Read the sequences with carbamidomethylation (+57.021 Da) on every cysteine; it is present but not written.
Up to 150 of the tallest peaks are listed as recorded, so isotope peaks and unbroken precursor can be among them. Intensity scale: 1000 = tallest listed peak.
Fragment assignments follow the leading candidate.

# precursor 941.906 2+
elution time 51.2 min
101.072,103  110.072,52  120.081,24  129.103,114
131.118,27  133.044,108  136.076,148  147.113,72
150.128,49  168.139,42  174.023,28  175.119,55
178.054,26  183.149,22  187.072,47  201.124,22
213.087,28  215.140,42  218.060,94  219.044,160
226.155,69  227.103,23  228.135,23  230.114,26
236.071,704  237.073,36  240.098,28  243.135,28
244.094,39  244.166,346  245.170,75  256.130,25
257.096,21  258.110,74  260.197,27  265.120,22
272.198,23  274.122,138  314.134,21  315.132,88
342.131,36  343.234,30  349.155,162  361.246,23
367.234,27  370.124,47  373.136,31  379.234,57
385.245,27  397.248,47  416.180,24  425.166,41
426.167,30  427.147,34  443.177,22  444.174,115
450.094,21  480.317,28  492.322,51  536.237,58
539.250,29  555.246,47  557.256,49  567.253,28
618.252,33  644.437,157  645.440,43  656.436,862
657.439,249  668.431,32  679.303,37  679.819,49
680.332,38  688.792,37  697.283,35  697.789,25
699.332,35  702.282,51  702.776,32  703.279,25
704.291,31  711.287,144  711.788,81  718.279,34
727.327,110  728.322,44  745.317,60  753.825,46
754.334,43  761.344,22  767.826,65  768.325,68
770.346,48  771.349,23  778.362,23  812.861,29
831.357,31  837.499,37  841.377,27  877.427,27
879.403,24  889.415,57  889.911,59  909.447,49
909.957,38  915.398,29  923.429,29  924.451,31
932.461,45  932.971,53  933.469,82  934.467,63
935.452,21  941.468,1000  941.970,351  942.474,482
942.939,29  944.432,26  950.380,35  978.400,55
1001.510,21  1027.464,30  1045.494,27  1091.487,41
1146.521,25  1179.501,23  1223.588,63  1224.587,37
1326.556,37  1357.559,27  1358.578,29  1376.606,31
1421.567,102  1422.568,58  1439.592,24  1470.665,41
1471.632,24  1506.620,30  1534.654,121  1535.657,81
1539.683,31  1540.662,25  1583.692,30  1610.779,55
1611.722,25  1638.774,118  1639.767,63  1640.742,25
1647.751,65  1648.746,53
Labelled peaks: 236.071 is y(2) +CG, 349.155 is y(3) +I, 915.398 is y(8), 1179.501 is y(10) +TY, 1326.556 is y(11) +M(ox), 187.072 is b(2) +AD, 315.132 is b(3) +Q, 444.174 is b(4) +E, 557.256 is b(5) +L, 704.291 is b(6) +M(ox), 1421.567 is b(12), 711.287 is b(12)^2, 1534.654 is b(13) +I, 767.826 is b(13)^2, 1647.751 is b(14) +I, 218.060 is y(2)-18, 427.147 is b(4)-17, 539.250 is b(5)-18, 702.282 is b(12)-18^2, 416.180 is a(4), 373.136 is int(DQE), 101.072 is imm(Q), 110.072 is imm(H), 133.044 is imm(C(cam)), 136.076 is imm(Y), 237.073 is y(2) M+1, 711.788 is b(12)^2 M+1, 768.325 is b(13)^2 M+1, 1422.568 is b(12) M+1, 1535.657 is b(13) M+1, 1648.746 is b(14) M+1
Plausible peptides: {"ADQELM(ox)TYSHDNIICG": "high"}
Mods: oxidation on M6
Chemical formula: C77H119N21O30S2
Calculated monoisotopic mass: 1881.7873 Da
Intensity explained: 26%
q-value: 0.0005
Source protein: Guanine nucleotide-binding protein G(I)/G(S)/G(T) subunit beta-1 (GNB1, P62873)
Species: Homo sapiens
Neutral mass: 1881.797 Da

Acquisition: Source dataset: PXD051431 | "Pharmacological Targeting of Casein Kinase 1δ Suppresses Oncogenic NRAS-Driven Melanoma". The sample was taken from Homo sapiens. Sample details: strain: SK-MEL-103; material: cells; treatment: bait: FLAG-S-NRAS Q61R; extract: tandem affinity purification (anti-FLAG then S-protein). The proteins underwent trypsin digestion. Which instrument and fragmentation? Q Exactive and HCD.